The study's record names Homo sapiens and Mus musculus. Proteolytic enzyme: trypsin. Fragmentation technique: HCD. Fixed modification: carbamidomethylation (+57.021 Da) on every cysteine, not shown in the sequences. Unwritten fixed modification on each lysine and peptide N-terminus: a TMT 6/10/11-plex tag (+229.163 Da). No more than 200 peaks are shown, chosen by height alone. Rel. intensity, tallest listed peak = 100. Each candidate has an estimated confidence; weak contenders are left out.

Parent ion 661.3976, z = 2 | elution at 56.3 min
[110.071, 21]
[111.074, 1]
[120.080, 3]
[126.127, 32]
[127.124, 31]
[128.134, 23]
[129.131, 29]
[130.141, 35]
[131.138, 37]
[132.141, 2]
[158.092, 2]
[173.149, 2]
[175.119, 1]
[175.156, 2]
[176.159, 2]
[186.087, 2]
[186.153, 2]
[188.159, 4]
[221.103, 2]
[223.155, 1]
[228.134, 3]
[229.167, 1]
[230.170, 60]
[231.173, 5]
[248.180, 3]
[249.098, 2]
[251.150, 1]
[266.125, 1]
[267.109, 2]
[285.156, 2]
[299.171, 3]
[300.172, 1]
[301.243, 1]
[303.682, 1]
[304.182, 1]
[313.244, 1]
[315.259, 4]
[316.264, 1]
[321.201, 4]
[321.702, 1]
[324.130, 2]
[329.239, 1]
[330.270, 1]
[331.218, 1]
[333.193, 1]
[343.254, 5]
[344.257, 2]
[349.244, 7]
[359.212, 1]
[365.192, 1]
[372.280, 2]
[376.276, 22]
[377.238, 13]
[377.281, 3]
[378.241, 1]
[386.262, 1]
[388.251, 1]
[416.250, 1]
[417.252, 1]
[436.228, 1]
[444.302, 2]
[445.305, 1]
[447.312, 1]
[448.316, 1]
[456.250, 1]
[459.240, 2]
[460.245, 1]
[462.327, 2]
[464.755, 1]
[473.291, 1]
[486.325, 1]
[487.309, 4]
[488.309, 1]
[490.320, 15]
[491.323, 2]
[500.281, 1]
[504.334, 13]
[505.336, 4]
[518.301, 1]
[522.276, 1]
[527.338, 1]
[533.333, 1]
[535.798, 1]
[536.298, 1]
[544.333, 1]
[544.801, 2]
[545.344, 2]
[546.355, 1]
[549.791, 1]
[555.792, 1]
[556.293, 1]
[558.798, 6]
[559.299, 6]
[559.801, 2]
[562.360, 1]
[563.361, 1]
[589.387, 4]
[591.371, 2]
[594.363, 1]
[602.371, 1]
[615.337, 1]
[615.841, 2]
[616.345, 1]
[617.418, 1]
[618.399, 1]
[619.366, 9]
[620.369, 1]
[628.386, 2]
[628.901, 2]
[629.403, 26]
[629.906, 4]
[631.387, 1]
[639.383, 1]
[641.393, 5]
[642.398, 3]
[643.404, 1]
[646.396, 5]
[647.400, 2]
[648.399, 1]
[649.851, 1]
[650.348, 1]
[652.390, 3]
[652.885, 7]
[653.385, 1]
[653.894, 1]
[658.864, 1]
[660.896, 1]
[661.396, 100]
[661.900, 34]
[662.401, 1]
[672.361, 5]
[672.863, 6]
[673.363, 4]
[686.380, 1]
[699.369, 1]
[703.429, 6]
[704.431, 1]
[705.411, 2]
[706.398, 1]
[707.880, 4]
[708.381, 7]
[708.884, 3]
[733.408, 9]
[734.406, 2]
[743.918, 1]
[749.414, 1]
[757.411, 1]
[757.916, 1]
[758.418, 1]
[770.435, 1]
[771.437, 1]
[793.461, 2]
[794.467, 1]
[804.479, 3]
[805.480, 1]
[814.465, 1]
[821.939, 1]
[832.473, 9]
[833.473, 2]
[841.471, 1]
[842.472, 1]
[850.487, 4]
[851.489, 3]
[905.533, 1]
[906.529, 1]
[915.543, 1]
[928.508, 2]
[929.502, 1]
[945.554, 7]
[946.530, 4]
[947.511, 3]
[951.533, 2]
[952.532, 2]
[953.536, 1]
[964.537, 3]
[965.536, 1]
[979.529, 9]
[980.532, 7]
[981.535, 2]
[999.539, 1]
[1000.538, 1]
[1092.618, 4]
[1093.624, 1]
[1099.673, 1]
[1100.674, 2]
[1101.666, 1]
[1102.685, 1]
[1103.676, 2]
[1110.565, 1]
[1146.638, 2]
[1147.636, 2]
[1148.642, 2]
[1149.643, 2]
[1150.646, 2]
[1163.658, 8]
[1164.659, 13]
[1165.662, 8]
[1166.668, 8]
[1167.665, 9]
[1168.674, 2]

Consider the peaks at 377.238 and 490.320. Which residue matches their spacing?
A residue mass of 113.084, that of leucine or isoleucine (L/I), matches the observed gap of 113.082.

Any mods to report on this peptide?
No, nothing to report.

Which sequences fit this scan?
FLENVNK (0.99)

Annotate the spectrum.
imm. F	120.080
reporter	126.127
reporter	127.124
reporter	128.134
reporter	129.131
reporter	130.141
reporter	131.138
reporter iso1	132.141
cleaved tag	230.170
cleaved tag iso1	231.173
a_1	349.244
y_1	376.276
b_1	377.238
y_1 iso1	377.281
b_1 iso1	378.241
a_2	462.327
y_2-NH3	473.291
b_2	490.320
b_2 iso1	491.323
y_3	589.387
a_3	591.371
b_3	619.366
b_3 iso1	620.369
precursor-H2O^2	652.390
precursor-NH3^2	652.885
precursor-NH3^2 iso1	653.385
precursor^2	661.396
precursor^2 iso1	661.900
precursor^2 iso2	662.401
y_4	703.429
y_4 iso1	704.431
a_4	705.411
b_4	733.408
b_4 iso1	734.406
a_5	804.479
a_5 iso1	805.480
b_5-H2O	814.465
b_5	832.473
b_5 iso1	833.473
b_6-H2O	928.508
y_6	945.554

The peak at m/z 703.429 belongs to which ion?
m/z 703.429 represents y_4, namely the last 4 residues (NVNK), charge 1+.

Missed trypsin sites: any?
It has none.

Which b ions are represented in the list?
b1, b2, b3, b4 and b5.

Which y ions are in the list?
y1, y3, y4 and y6.